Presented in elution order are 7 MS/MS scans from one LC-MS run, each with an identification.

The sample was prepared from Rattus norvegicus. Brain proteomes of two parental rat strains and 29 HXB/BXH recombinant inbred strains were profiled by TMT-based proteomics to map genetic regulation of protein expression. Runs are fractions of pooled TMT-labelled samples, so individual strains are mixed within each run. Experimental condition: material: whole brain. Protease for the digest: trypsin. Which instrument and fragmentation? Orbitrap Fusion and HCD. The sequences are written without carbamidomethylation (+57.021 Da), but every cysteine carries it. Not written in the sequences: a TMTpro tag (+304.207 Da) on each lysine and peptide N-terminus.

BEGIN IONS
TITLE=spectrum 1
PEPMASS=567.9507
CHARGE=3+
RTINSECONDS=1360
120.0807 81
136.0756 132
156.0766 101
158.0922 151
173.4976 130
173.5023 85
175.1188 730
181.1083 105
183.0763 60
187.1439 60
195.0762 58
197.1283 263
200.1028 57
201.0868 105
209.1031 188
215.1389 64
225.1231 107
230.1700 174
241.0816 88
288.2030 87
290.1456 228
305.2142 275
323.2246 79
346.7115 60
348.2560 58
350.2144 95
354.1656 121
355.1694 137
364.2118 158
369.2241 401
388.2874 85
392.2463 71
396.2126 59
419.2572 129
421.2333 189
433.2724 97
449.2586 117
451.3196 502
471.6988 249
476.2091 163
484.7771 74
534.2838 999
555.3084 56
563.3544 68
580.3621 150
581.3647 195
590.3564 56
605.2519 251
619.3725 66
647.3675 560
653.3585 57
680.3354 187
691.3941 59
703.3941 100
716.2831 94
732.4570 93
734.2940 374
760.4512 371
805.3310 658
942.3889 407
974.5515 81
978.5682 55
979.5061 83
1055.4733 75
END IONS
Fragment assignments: 175.1188 -> y1 +R, 290.1456 -> y2 +D, 476.2091 -> y4 +GE, 605.2519 -> y5 +E, 734.2940 -> y6 +E, 805.3310 -> y7 +A, 942.3889 -> y8 +H, 471.6988 -> y8^2, 1055.4733 -> y9 +I, 419.2572 -> b1 +N, 534.2838 -> b2 +D, 647.3675 -> b3 +L, 760.4512 -> b4 +I, 449.2586 -> b5^2 +H, 484.7771 -> b6^2 +A, 158.0922 -> y1-NH3, 716.2831 -> y6-H2O, 619.3725 -> a3, 732.4570 -> a4, 181.1083 -> internal-HA-CO, 183.0763 -> internal-AE-H2O, 201.0868 -> internal-AE, 209.1031 -> internal-HA, 305.2142 -> cleaved tag
Assignment: NDLIHAEEGEDR
P(correct): 0.99
Modified residues: only the fixed ones; Elemental formula: C64[13C]7H113N19[15N]2O27; Precursor mass error: +0.7 ppm; Cleavages seen: 10 of 11; Observed mass: 1700.830 Da; Residues the ladder does not order: G9-E10

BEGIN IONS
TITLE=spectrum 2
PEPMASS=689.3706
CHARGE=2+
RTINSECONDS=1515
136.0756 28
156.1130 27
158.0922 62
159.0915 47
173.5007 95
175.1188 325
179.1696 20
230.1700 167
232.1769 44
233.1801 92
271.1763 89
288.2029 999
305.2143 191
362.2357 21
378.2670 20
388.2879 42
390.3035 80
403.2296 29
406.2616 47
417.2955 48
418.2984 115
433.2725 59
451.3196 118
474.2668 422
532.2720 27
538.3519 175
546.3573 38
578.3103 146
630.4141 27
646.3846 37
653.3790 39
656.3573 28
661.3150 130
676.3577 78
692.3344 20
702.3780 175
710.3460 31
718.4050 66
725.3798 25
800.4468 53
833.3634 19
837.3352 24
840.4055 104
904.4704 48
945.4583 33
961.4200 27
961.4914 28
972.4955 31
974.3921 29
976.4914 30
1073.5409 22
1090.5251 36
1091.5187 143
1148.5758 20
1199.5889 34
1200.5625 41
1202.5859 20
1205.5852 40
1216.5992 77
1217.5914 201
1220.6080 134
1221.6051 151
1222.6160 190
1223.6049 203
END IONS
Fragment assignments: 175.1188 -> y1 +R, 288.2029 -> y2 +L, 474.2668 -> y4 +GE, 702.3780 -> y6 +LD, 945.4583 -> y8 +QD, 433.2725 -> b1 +Q, 676.3577 -> b3 +QD, 904.4704 -> b5 +LD, 961.4914 -> b6 +G, 1090.5251 -> b7 +E, 158.0922 -> y1-NH3, 271.1763 -> y2-NH3, 305.2143 -> cleaved tag
Assignment: QQDLDGELR
P(correct): 0.98
Modified residues: only the fixed ones; Elemental formula: C51[13C]7H97N15[15N]2O21; Precursor mass error: +3.3 ppm; Cleavages seen: 6 of 8; Organism: Rattus norvegicus; Observed mass: 1376.727 Da; Residues the ladder does not order: Q2-D3, L4-D5

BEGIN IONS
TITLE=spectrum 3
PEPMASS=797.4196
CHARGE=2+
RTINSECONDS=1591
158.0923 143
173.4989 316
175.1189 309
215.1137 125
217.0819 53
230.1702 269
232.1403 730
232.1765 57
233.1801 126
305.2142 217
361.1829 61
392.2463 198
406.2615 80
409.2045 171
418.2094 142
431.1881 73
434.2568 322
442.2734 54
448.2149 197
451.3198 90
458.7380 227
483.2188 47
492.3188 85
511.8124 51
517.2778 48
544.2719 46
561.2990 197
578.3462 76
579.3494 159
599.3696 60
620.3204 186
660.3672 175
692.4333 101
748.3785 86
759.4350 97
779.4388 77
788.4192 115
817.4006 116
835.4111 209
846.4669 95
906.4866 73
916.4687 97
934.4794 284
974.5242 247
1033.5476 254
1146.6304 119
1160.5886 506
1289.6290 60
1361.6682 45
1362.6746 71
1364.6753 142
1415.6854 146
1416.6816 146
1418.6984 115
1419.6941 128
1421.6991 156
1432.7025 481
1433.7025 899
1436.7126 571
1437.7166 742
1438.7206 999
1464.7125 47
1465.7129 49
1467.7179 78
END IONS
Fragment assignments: 175.1189 -> y1 +R, 232.1403 -> y2 +G, 361.1829 -> y3 +E, 448.2149 -> y4 +S, 561.2990 -> y5 +L, 660.3672 -> y6 +V, 759.4350 -> y7 +V, 846.4669 -> y8 +S, 974.5242 -> y9 +Q, 1160.5886 -> y11 +GE, 434.2568 -> b1 +E, 620.3204 -> b3 +GE, 748.3785 -> b4 +Q, 835.4111 -> b5 +S, 934.4794 -> b6 +V, 1033.5476 -> b7 +V, 1146.6304 -> b8 +L, 158.0923 -> y1-NH3, 215.1137 -> y2-NH3, 431.1881 -> y4-NH3, 544.2719 -> y5-NH3, 817.4006 -> b5-H2O, 916.4687 -> b6-H2O, 406.2615 -> a1, 906.4866 -> a6, 788.4192 -> parent-H2O^2, 305.2142 -> cleaved tag
Assignment: EGEQSVVLSEGR
P(correct): 0.99
Modified residues: only the fixed ones; Elemental formula: C60[13C]7H113N17[15N]2O25; Precursor mass error: -5.3 ppm; Cleavages seen: 10 of 11; Observed mass: 1592.825 Da; Residues the ladder does not order: G2-E3

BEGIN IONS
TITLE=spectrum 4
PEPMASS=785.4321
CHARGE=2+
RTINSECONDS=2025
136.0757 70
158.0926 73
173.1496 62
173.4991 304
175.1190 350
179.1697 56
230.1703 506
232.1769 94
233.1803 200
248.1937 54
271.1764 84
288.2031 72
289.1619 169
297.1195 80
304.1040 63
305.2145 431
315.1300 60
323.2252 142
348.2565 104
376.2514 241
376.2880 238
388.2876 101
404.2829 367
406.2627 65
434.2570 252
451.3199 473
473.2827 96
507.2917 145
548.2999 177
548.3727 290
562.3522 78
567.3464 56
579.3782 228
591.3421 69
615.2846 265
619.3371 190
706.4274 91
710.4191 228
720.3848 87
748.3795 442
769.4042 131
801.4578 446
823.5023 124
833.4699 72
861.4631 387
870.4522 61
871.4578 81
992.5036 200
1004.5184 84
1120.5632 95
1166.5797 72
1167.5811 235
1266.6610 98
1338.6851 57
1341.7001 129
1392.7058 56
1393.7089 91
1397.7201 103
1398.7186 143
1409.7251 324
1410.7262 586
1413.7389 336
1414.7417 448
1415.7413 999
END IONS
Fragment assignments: 175.1190 -> y1 +R, 288.2031 -> y2 +L, 473.2827 -> y4 +GQ, 801.4578 -> y7 +TVQ, 1166.5797 -> y10 +YSD, 404.2829 -> b1 +V, 567.3464 -> b2 +Y, 769.4042 -> b4 +SD, 870.4522 -> b5 +T, 158.0926 -> y1-NH3, 271.1764 -> y2-NH3, 376.2880 -> a1, 136.0757 -> imm Y, 305.2145 -> cleaved tag
Assignment: VYSDTVQGQLR
P(correct): 0.99
Modified residues: only the fixed ones; Elemental formula: C62[13C]7H113N17[15N]2O22; Precursor mass error: +0.9 ppm; Cleavages seen: 7 of 10; Organism: Rattus norvegicus; Observed mass: 1568.850 Da; Residues the ladder does not order: S3-D4, V6-Q7, G8-Q9

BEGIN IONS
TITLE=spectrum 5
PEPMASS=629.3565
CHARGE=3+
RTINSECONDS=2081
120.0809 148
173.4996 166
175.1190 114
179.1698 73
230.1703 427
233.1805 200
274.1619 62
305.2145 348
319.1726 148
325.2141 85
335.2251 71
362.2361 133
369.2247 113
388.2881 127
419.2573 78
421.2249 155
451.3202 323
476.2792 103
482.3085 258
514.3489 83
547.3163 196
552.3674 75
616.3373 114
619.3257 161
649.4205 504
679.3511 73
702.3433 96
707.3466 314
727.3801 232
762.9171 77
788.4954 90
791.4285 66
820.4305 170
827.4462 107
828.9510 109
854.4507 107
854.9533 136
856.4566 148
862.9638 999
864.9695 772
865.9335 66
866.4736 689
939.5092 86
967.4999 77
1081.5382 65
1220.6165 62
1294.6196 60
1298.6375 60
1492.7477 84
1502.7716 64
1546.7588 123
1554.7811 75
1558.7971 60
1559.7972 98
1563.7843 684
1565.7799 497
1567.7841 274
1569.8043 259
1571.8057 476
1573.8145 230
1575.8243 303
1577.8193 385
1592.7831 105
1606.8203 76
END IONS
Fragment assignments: 451.3202 -> y1 +K, 552.3674 -> y2 +T, 649.4205 -> y3 +P, 325.2141 -> y3^2, 762.9171 -> y11^2, 362.2361 -> b1 +G, 419.2573 -> b2 +G, 476.2792 -> b3 +G, 547.3163 -> b4 +A, 707.3466 -> b5 +C, 820.4305 -> b6 +L, 967.4999 -> b7 +F, 1081.5382 -> b8 +N, 619.3257 -> b9^2 +R, 788.4954 -> y4-NH3, 1220.6165 -> b9-NH3, 679.3511 -> a5, 939.5092 -> a7, 120.0809 -> imm F, 305.2145 -> cleaved tag
Assignment: GGGACLFNRPTK
P(correct): 0.99
Modified residues: only the fixed ones; Elemental formula: C70[13C]14H138N20[15N]4O22S; Precursor mass error: -0.7 ppm; Cleavages seen: 11 of 11; Observed mass: 1885.048 Da; Residues the ladder does not order: none

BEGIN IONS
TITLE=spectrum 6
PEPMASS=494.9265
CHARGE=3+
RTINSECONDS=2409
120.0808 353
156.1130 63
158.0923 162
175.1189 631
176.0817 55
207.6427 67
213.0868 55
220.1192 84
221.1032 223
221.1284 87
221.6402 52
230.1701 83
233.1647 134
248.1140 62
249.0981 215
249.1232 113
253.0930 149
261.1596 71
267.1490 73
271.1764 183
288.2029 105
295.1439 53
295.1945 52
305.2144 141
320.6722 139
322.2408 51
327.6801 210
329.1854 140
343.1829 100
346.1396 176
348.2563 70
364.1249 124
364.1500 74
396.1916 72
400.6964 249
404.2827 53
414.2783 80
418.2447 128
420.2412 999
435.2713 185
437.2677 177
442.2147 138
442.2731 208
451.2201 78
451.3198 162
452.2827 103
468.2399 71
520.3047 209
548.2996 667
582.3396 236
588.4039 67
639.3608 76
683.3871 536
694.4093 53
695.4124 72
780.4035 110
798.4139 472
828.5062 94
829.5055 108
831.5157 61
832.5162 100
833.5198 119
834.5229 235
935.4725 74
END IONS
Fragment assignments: 175.1189 -> y1 +R, 288.2029 -> y2 +L, 435.2713 -> y3 +F, 582.3396 -> y4 +F, 683.3871 -> y5 +T, 798.4139 -> y6 +D, 935.4725 -> y7 +H, 468.2399 -> y7^2, 420.2412 -> b1 +D, 548.2996 -> b2 +Q, 343.1829 -> b3^2 +H, 400.6964 -> b4^2 +D, 451.2201 -> b5^2 +T, 158.0923 -> y1-NH3, 271.1764 -> y2-NH3, 418.2447 -> y3-NH3, 780.4035 -> y6-H2O, 442.2147 -> b5-H2O^2, 520.3047 -> a2, 221.1284 -> internal-TF-CO, 233.1647 -> internal-FL-CO, 249.1232 -> internal-TF, 253.0930 -> internal-HD, 261.1596 -> internal-FL, 267.1490 -> internal-FF-CO, 295.1439 -> internal-FF, 346.1396 -> internal-DTF-H2O, 364.1500 -> internal-DTF, 396.1916 -> internal-TFF, 120.0808 -> imm F, 305.2144 -> cleaved tag
Assignment: DQHDTFFLR
P(correct): 0.99
Modified residues: only the fixed ones; Elemental formula: C61[13C]7H100N16[15N]2O19; Precursor mass error: -0.7 ppm; Cleavages seen: 8 of 8; Observed mass: 1481.758 Da; Residues the ladder does not order: none

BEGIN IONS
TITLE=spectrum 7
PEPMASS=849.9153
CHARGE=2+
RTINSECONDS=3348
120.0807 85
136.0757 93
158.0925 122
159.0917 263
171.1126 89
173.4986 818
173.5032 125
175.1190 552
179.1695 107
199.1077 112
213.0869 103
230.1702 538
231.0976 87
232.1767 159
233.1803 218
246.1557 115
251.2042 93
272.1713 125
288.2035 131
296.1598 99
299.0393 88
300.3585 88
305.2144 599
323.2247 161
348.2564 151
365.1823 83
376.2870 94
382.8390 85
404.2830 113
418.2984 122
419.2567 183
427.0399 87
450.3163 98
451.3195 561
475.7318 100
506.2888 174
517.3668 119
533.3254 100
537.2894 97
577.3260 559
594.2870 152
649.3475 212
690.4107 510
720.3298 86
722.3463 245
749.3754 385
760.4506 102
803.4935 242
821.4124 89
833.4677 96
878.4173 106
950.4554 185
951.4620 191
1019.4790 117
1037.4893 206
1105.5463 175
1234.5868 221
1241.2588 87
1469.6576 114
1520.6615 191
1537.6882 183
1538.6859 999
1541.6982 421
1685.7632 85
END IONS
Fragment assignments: 175.1190 -> y1 +R, 246.1557 -> y2 +A, 749.3754 -> y6, 878.4173 -> y7 +E, 1105.5463 -> y9 +QV, 1234.5868 -> y10 +E, 594.2870 -> b2 +CE, 722.3463 -> b3 +Q, 821.4124 -> b4 +V, 950.4554 -> b5 +E, 1037.4893 -> b6 +S, 158.0925 -> y1-NH3, 1019.4790 -> b6-H2O, 159.0917 -> imm W, 305.2144 -> cleaved tag, 951.4620 -> b5 iso1
Assignment: CEQVESWMVAR
P(correct): 0.99
Modified residues: only the fixed ones; Elemental formula: C66[13C]7H116N18[15N]2O22S2; Precursor mass error: -1.7 ppm; Cleavages seen: 8 of 10; Organism: Rattus norvegicus; Observed mass: 1697.816 Da; Residues the ladder does not order: W7-V9